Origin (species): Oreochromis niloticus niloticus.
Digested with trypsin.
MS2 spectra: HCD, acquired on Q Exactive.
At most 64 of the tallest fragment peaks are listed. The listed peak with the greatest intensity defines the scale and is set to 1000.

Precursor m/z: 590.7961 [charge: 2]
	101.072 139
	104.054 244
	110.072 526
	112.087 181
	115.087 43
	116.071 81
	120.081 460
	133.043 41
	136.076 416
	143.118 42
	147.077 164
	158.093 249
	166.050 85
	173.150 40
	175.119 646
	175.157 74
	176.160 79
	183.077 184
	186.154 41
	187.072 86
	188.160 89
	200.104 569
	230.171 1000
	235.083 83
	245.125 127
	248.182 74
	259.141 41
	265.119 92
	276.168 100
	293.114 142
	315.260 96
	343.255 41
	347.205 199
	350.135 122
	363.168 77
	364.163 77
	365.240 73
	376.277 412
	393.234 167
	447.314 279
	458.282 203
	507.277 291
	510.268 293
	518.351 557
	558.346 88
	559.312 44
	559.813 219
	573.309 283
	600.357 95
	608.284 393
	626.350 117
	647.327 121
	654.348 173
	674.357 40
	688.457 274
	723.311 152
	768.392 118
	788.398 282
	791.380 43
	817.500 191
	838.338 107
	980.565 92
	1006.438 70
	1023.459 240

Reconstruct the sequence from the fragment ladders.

Neutral precursor mass: 1179.578 Da, from m/z 590.7961 at charge 2+.

Starting from water plus a proton (19.018), the y series reads from the C-terminus:
y1 175.119: +156.101 = R
y? 608.284: +433.165 = an open gap
y? 723.311: +115.027 = D
y? 838.338: +115.027 = D
The last y ion falls 342.25 short of MH+, which corresponds to L/I with the terminal +229.16

Stepping through the b ions from the N-terminus, beginning from a proton (1.007):
b1 343.255: +342.248 = L/I with the terminal +229.16
b2 458.282: +115.027 = D
b3 573.309: +115.027 = D
b4 674.357: +101.048 = T
b5 788.398: +114.041 = N
From the final b ion to the full peptide (MH+, water subtracted): 374.18 = an open gap

Given the precursor mass, the b ion at 788.398 and the y ion at 175.119 break bonds that are 218.08 apart: a gap that could be A + M(+15.99), or M + S

These singly charged ions give only part of the sequence: [TMT6plex]-LDDTN(218.08 Da)R. Mass does not tell L from I, so L stands for either.

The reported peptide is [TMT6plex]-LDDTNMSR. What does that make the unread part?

- MS: calculated 218.073, observed 218.08
Peptide mass: 1179.576 Da (calculated).

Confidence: 99%
Fragment assignments: intact tag (230.171), y1 (175.119), y5 (608.284), b3 (573.309), b5 (788.398), y1-NH3 (158.093), M immonium (104.054), b2 (458.282), R-NH3 immonium (112.087), y6 (723.311), y2-NH3 (245.125), y7 (838.338), a1 (315.260), b1 (343.255), b4 (674.357)